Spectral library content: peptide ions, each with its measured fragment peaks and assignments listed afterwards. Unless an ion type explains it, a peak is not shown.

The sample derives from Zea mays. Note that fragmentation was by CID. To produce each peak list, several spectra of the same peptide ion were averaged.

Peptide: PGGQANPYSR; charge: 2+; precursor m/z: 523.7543
```text
340.156 (rel. int. 12) [b4]
411.190 (rel. int. 11) [b5]
508.209 (rel. int. 12) [b6-NH3]
619.271 (rel. int. 14) [y5-NH3]
636.297 (rel. int. 62) [y5]
689.324 (rel. int. 8) [y6-H2O]
707.337 (rel. int. 85) [y6]
818.360 (rel. int. 10) [y7-NH3]
835.392 (rel. int. 12) [y7]
875.385 (rel. int. 14) [y8-NH3]
892.414 (rel. int. 64) [y8]
949.436 (rel. int. 100) [y9]
```
Est. probability: 99%

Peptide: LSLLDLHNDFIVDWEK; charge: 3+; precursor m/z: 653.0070
```text
296.197 (rel. int. 9) [b3-H2O]
302.104 (rel. int. 14) [internal DW]
429.229 (rel. int. 21) [internal SLLD]
542.315 (rel. int. 15) [b5]
577.251 (rel. int. 23) [y4]
578.262 (rel. int. 12) [y4 isotope]
586.288 (rel. int. 27) [y14³⁺]
646.988 (rel. int. 11) [precursor-H2O³⁺]
676.322 (rel. int. 44) [y5]
822.394 (rel. int. 36) [y13²⁺]
822.894 (rel. int. 53) [y13²⁺ isotope]
870.418 (rel. int. 11) [y14-NH3²⁺]
878.934 (rel. int. 100) [y14²⁺]
922.449 (rel. int. 81) [y15²⁺]
1302.589 (rel. int. 13) [y10]
```
Est. probability: 99%